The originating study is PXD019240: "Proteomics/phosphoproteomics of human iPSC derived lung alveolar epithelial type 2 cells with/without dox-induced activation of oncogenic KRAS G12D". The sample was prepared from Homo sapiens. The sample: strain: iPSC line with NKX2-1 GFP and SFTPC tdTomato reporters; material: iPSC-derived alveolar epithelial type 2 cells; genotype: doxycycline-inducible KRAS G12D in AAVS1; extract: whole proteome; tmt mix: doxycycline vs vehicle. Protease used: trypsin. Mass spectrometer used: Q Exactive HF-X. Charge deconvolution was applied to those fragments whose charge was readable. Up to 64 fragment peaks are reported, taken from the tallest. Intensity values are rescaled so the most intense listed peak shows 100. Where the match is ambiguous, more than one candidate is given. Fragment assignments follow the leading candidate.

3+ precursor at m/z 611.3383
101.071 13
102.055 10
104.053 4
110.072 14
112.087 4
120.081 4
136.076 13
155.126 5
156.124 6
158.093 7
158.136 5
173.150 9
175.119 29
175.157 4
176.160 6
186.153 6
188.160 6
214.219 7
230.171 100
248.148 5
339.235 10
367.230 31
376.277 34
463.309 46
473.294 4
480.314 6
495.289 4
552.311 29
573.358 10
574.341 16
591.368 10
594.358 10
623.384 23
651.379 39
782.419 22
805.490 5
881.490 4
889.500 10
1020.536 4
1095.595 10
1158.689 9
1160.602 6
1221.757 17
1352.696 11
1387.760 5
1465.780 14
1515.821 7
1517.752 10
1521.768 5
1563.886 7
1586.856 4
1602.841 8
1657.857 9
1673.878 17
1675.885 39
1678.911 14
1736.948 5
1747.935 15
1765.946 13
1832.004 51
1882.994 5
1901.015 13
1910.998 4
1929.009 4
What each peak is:
- immonium Q, 101.071
- immonium E, 102.055
- immonium H, 110.072
- immonium R-NH3, 112.087
- immonium F, 120.081
- y1-NH3, 158.093
- y1, 175.119
- cleaved tag, 230.171
- a1, 339.235
- b1, 367.230
- b2, 480.314
- b3, 594.358
- y9, 1352.696
- b7, 1387.760
- y10, 1465.780
- b8, 1515.821
- b9, 1586.856
- p, 1832.004
Call: (+229.16)-HINFC(+57.02)K(+229.16)EQAAR
Probability: 99%
Mods: a TMT 6/10/11-plex tag on the N-terminus, carbamidomethylation on C5 and a TMT 6/10/11-plex tag on K6; Elemental formula: C74[13C]8H132N22[15N]2O21S; Precursor mass error: +0.1 ppm; Bond coverage: 7 of 10; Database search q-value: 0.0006; Source protein: Zinc finger C2HC domain-containing protein 1A (ZC2HC1A, Q96GY0); Species: Homo sapiens; Order not shown by the fragments: F4-E7